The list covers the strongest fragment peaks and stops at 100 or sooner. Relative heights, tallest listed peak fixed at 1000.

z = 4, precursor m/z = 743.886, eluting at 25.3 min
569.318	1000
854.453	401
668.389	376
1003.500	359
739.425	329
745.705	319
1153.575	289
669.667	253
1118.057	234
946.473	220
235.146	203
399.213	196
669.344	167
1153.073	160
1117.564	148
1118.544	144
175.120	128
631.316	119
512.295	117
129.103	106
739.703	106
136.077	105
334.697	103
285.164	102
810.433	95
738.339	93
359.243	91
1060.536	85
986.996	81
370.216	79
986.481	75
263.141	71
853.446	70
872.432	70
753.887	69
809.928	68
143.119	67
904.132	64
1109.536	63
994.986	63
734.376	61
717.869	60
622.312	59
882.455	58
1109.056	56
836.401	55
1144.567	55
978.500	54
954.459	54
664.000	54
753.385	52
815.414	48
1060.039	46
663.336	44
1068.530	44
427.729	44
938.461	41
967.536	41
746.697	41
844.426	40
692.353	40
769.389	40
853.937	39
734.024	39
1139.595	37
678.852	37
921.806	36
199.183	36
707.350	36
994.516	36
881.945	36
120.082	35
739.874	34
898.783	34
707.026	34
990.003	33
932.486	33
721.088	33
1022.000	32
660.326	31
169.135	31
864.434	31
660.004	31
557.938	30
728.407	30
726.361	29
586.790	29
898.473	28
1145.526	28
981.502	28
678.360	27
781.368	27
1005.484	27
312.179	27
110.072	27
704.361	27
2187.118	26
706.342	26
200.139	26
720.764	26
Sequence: VYTFEKRPEFHALSGENLDAVGLSHR
ID confidence: 0.99
Not ruled out: none found
Calculated monoisotopic mass: 2971.4941 Da | Intensity explained: 64% | Measured neutral mass: 2971.515 Da | Stretches of unproven order: V1-Y2, T3-H11
Assigned peaks: 175.120: y1 +R | 312.179: y2 +H | 399.213: y3 +S | 512.295: y4 +L | 569.318: y5 +G | 285.164: y5++ | 668.389: y6 +V | 334.697: y6++ | 739.425: y7 +A | 370.216: y7++ | 854.453: y8 +D | 427.729: y8++ | 967.536: y9 +L | 734.376: y14++ | 904.132: y24+++ | 263.141: b2 +VY | 717.869: b11++ | 753.385: b12++ +A | 809.928: b13++ +L | 853.446: b14++ +S | 881.945: b15++ +G | 946.473: b16++ +E | 631.316: b16+++ | 1003.500: b17++ +N | 1060.039: b18++ +L | 707.026: b18+++ | 1117.564: b19++ +D | 1153.073: b20++ +A | 2187.118: y20-H2O | 844.426: b14-H2O++ | 994.986: b17-NH3++ | 1144.567: b20-NH3++ | 235.146: a2 | 110.072: H immonium | 120.082: F immonium | 136.077: Y immonium | 753.887: b12++ M+1 | 810.433: b13++ M+1 | 882.455: b15++ M+1 | 1060.536: b18++ M+1 | 1118.057: b19++ M+1 | 1153.575: b20++ M+1

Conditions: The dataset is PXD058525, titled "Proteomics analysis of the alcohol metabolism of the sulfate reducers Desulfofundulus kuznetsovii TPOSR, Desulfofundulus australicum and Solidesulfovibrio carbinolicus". Sample details: material: cells; genotype: wild type; treatment: electron donor: ethanol; dose: 20 mM; medium: sulfate basal medium with cobalt and vitamin B12; time: mid-exponential phase. The proteins had been digested by trypsin. Mass spectrometer Orbitrap Exploris 480, fragmentation HCD.